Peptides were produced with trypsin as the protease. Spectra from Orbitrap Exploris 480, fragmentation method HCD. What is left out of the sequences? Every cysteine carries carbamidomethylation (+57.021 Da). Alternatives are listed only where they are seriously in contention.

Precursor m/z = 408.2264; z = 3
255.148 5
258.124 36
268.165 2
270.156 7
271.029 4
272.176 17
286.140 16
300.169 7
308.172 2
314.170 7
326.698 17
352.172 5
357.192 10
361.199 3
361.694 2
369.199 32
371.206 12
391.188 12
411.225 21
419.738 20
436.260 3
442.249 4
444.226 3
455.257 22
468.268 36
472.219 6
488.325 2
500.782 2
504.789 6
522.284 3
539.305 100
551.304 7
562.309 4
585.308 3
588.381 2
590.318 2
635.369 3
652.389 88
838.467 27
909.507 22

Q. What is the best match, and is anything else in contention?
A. VDVAWLAVHGR (confidence 0.99)

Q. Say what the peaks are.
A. 369.199 = y3; 468.268 = y4; 539.305 = y5; 270.156 = y5(2+); 652.389 = y6; 326.698 = y6(2+); 838.467 = y7; 419.738 = y7(2+); 909.507 = y8; 455.257 = y8(2+); 504.789 = y9(2+); 562.309 = y10(2+); 314.170 = b3; 352.172 = y3-17; 522.284 = y5-17; 635.369 = y6-17; 411.225 = y7-17(2+); 258.124 = internal AW; 272.176 = internal WL-28; 286.140 = internal DVA; 300.169 = internal WL; 308.172 = internal AVH; 357.192 = internal VAW; 371.206 = internal AWL; 472.219 = internal DVAW